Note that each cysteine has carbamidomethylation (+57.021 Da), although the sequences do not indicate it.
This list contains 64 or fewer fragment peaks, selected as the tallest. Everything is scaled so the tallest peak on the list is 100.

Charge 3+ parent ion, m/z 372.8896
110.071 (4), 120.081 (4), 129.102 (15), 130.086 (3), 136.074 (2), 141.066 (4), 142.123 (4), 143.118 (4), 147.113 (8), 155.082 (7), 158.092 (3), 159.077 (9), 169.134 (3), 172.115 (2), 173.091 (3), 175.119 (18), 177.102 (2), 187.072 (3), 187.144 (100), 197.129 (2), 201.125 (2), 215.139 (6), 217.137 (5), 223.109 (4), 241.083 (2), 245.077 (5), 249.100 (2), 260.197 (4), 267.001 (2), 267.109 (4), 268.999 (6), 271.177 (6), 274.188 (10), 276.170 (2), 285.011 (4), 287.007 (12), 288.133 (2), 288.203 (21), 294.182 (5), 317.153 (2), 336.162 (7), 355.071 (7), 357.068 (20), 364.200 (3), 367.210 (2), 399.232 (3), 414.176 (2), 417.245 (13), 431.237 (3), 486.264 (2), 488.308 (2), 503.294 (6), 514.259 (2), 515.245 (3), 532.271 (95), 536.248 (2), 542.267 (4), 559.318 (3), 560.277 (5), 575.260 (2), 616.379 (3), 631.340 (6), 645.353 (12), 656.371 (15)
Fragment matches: 175.119 is y1 +R, 274.188 is y2 +V, 559.318 is y5 +GLD, 656.371 is y6 +P, 158.092 is y1-17, 486.264 is y9-17(2+), 367.210 is p-17(3+), 120.081 is Imm-F
First choice: KGFKPGLDVR - 0.90
Monoisotopic mass: 1115.6451 Da | Mass error: +1.6 ppm | Share of listed intensity explained: 11% | Bond coverage: 4 of 9 | Source protein: PPFIA binding protein 1 (PPFIBP1, F1MQQ8) | Position in protein: 937-946 | Residues the ladder does not order: K1-K4, G6-D8

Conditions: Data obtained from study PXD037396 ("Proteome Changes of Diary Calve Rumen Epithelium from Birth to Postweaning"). The sample was obtained from Bos taurus. Enzymatic digestion was performed using trypsin. Instrument: Q Exactive HF (fragmentation by HCD).